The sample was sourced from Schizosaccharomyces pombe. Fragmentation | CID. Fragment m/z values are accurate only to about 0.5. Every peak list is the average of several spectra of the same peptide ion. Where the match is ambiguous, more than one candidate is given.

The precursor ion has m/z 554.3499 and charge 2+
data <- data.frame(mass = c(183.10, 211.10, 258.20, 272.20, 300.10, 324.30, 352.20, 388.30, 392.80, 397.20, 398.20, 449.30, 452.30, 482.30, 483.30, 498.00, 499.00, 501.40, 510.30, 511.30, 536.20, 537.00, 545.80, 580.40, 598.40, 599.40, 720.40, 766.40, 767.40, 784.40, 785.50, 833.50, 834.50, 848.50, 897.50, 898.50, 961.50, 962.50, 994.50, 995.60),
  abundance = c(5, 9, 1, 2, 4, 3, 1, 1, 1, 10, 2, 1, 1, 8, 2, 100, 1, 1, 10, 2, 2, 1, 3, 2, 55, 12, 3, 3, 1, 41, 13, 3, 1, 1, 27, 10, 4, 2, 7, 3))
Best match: IPLWPLLQK (very strong)
Modified residues: none
Monoisotopic mass: 1106.6852 Da
Share of listed intensity explained: 89%
Source protein: Lysophospholipase 1 (plb1, P78854)
Protein's organism: Schizosaccharomyces pombe
Residues the ladder does not order: P5-L6
Identified fragments: 598.40 (y5), 784.40 (y6 +W), 897.50 (y7 +L), 994.50 (y8 +P), 498.00 (y8²⁺), 211.10 (b2 +IP), 324.30 (b3 +L), 510.30 (b4 +W), 720.40 (b6 +PL), 833.50 (b7 +L), 961.50 (b8 +Q), 766.40 (y6-H2O), 183.10 (a2), 482.30 (a4), 511.30 (b4 iso1), 599.40 (y5 iso1), 785.50 (y6 iso1), 834.50 (b7 iso1), 898.50 (y7 iso1), 962.50 (b8 iso1), 995.60 (y8 iso1)